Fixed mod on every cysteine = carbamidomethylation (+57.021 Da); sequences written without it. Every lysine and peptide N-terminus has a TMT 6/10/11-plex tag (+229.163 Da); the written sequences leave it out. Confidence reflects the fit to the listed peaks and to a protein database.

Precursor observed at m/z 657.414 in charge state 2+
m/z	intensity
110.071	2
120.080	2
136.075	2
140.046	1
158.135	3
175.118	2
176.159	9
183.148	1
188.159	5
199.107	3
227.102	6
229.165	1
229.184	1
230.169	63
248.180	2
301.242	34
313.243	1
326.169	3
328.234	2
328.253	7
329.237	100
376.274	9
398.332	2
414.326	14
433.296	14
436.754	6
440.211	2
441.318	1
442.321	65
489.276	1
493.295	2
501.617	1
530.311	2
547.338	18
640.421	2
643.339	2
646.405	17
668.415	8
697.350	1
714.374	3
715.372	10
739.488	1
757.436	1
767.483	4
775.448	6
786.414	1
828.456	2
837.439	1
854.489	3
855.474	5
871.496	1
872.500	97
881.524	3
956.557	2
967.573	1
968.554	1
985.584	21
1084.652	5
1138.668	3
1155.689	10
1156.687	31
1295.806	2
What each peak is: 329.24 [b1], 872.50 [y6], 442.32 [b2], 230.17 [intact tag], 301.24 [a1], 985.58 [y7], 547.34 [y3], 646.41 [y4], 433.30 [y2], 414.33 [a2], 376.27 [y1], 668.42 [b4], 227.10 [PE internal], 775.45 [y5], 436.75 [y6^2], 855.47 [y6-NH3], 767.48 [b5], 326.17 [PEV internal], 881.52 [b6], 854.49 [y6-H2O], 199.11 [PE-CO internal], 530.31 [y3-NH3], 640.42 [a4], 493.30 [y7^2], 440.21 [PEVN internal], 757.44 [y5-H2O], 968.55 [y7-NH3], 739.49 [a5], 967.57 [y7-H2O]
Peptide matches:
1. VIPEVNGK [very strong]
Source protein: Glyceraldehyde-3-phosphate dehydrogenase (NEMVEDRAFT_v1g243086, A7S5Y2) | Location: 218-225 | Taxon: Nematostella vectensis | Order not shown by the fragments: none

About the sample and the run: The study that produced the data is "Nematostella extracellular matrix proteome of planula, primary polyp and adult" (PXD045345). Material from Nematostella vectensis was analysed. Recorded for this sample: material: decellularized mesoglea (extracellular matrix). Protease used: trypsin. The peptides were measured on Q Exactive.